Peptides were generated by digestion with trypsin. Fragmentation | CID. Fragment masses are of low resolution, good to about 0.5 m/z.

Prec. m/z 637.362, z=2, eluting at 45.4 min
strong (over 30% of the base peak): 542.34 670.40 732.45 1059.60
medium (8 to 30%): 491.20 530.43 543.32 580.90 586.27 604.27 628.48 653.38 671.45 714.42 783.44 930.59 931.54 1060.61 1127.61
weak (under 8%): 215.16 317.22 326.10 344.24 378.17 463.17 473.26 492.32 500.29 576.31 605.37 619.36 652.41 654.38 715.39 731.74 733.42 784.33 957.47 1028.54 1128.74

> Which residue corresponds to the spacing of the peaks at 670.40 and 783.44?
Observed difference: 113.04. Matching residue: leucine or isoleucine (L/I). Residue mass: 113.08.

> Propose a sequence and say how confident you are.
  ITEFLQPQAVK, 0.99

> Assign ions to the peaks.
215.16 [b2] | 317.22 [y3] | 326.10 [b3-H2O] | 344.24 [b3] | 463.17 [a4] | 473.26 [b4-H2O] | 491.20 [b4] | 492.32 [b4 iso1] | 530.43 [y9²⁺] | 542.34 [y5] | 543.32 [y5 iso1] | 576.31 [a5] | 580.90 [y10²⁺] | 586.27 [b5-H2O] | 604.27 [b5] | 605.37 [b5 iso1] | 628.48 [prec-H2O²⁺] | 652.41 [y6-H2O] | 653.38 [y6-NH3] | 654.38 [y6-NH3 iso1] | 670.40 [y6] | 671.45 [y6 iso1] | 714.42 [b6-H2O] | 732.45 [b6] | 733.42 [b6 iso1] | 783.44 [y7] | 784.33 [y7 iso1] | 930.59 [y8] | 931.54 [y8 iso1] | 957.47 [b8] | 1028.54 [b9] | 1059.60 [y9] | 1060.61 [y9 iso1] | 1127.61 [b10] | 1128.74 [b10 iso1]